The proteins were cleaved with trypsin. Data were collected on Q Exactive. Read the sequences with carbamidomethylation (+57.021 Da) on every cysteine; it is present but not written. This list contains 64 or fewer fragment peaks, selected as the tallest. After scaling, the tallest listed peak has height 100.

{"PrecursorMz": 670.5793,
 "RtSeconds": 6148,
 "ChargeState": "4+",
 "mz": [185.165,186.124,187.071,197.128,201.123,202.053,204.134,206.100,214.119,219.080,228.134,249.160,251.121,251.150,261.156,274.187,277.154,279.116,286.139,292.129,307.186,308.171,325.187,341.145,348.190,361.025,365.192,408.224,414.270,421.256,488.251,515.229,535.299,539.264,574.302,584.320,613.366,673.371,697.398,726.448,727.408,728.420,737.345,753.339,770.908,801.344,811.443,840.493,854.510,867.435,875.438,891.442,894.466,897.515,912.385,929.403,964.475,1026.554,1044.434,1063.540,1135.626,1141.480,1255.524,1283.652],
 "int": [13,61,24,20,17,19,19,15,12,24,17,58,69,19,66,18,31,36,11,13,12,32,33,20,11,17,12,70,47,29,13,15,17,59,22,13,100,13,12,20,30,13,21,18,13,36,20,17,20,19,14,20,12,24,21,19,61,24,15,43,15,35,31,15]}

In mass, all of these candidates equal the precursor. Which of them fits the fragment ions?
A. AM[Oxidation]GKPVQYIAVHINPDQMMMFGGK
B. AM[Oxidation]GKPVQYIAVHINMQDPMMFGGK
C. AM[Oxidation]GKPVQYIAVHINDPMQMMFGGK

Best fit: A
The counts of b and y ions that match are 12 for A, 9 for B and 10 for C.

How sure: almost certain
Identified fragments:
- 186.12: y2-H2O+
- 204.13: y2+
- 219.08: b2+
- 261.16: y3+
- 308.17: int AVH
- 325.19: int PVQ
- 341.15: int PDQ
- 348.19: int YIA
- 365.19: int HIN
- 408.22: y4+
- 421.26: int IAVH
- 488.25: int PVQY
- 539.26: y5+
- 753.34: y13++
- 801.34: y7+
- 867.44: b16-NH3++
- 891.44: b8+
- 912.39: y8-NH3+
- 929.40: y8+
- 1044.43: y9+
- 1141.48: y10+
- 1255.52: y11+